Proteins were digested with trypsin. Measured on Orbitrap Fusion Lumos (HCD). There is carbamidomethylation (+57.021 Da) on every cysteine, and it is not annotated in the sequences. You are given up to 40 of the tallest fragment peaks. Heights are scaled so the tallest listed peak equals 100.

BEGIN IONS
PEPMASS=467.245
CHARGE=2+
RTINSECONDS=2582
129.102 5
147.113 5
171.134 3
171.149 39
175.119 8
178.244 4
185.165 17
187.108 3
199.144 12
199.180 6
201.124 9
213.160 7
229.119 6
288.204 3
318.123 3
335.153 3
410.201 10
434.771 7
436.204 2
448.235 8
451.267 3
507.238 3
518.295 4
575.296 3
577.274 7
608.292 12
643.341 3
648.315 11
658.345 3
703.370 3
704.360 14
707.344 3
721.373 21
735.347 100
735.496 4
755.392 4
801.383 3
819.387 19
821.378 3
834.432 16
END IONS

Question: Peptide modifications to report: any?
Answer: No modification to report.

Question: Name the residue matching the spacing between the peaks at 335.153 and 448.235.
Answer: Subtraction gives 113.082, which matches the residue mass of leucine or isoleucine (L/I) (113.084).

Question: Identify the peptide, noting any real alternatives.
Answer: VVSAELCR (confident)

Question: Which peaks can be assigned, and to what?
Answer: 171.15 [a2+] | 175.12 [y1+] | 187.11 [internal-VS] | 199.14 [b2+] | 318.12 [y2-NH3+] | 335.15 [y2+] | 448.24 [y3+] | 577.27 [y4+] | 648.32 [y5+] | 735.35 [y6+]